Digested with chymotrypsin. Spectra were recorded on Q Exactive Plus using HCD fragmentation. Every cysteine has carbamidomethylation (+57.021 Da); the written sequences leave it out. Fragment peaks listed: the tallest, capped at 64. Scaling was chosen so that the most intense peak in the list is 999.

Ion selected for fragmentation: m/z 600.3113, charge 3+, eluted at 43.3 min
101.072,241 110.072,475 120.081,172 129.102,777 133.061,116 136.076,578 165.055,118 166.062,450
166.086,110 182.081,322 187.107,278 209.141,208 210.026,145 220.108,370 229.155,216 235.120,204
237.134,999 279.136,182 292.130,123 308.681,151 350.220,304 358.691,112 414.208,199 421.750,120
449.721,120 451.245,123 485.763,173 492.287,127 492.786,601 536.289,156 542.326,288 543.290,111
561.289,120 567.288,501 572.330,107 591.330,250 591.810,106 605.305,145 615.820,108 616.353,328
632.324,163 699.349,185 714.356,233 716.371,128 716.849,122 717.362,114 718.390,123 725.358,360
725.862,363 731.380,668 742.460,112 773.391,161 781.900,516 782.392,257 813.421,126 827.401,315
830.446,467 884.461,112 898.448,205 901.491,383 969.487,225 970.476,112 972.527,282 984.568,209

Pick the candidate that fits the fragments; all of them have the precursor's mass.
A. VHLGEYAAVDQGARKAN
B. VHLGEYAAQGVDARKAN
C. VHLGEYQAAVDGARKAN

Candidate C: VHLGEYQAAVDGARKAN.

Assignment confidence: 99%
Fragment assignments: imm Q at 101.072, imm H at 110.072, y1 at 133.061, imm Y at 136.076, a2 at 209.141, b2 at 237.134, int(YQ) at 292.130, y6++ at 308.681, b3 at 350.220, b7++ at 414.208, b8++ at 449.721, y9++ at 451.245, b5 at 536.289, y16+++ at 567.288, y6 at 616.353, y12++ at 632.324, b6 at 699.349, y7-NH3 at 714.356, y14-NH3++ at 716.849, y14++ at 725.358, b14-NH3++ at 725.862, y7 at 731.380, y15-NH3++ at 773.391, y15++ at 781.900, y8-NH3 at 813.421, b7 at 827.401, y8 at 830.446, y9-NH3 at 884.461, b8 at 898.448, y9 at 901.491, b9 at 969.487, y10 at 972.527